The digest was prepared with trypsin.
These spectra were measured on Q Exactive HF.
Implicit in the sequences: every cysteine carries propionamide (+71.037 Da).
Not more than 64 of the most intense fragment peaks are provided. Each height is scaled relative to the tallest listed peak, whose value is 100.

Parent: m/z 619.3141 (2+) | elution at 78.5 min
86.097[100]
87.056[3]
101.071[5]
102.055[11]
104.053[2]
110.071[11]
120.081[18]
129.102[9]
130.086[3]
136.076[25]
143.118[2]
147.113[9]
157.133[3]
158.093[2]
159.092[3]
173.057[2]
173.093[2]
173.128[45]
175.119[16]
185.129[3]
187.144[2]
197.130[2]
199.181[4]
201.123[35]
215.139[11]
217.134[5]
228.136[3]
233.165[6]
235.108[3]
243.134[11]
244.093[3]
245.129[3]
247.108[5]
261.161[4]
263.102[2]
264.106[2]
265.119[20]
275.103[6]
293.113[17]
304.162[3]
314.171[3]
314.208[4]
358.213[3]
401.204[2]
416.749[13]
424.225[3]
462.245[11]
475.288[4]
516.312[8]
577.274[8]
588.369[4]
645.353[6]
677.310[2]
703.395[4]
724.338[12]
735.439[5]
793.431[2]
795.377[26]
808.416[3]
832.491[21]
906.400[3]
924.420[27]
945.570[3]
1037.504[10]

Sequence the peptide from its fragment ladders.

The neutral mass is 1236.614 Da for the 2+ precursor at m/z 619.3141.

y ions in order from the C-terminus, measured from water plus a proton (19.018):
y1 175.119: +156.101 = R
y3 462.245: +287.126 = a mass that would fit C(+71.04) + L/I, or M + R, or T + W
y4 577.274: +115.029 = D
y5 724.338: +147.064 = F
y6 795.377: +71.039 = A
y7 924.420: +129.043 = E
y8 1037.504: +113.084 = L/I
Remainder from the last y ion to MH+: 200.12 = a mass that would fit L/I + S, or T + V

Beginning at a proton (1.007), read the b ions from the N-terminus:
b2 201.123: +200.116 = a mass that would fit L/I + S, or T + V
b3 314.208: +113.085 = L/I

So far the sequence reads {200.116}LEAFD{287.126}R, with masses in place of the unread parts. Mass does not tell L from I, so L stands for either.

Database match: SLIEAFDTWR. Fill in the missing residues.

Gap 200.116 -> SL (200.116)
Gap 287.126 -> TW (287.127)
Peptide mass: 1236.614 Da (calculated).

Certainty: 99%
Ions assigned: 86.097 imm L/I | 173.128 a2 | 201.123 b2 | 924.420 y7 | 795.377 y6 | 120.081 imm F | 175.119 y1 | 724.338 y5 | 243.134 int(IE) | 462.245 y3 | 215.139 int(IE-CO) | 102.055 imm E | 1037.504 y8 | 577.274 y4 | 314.208 b3 | 159.092 imm W | 235.108 int(FD-CO) | 314.171 int(IEA) | 158.093 y1-NH3 | 263.102 int(FD)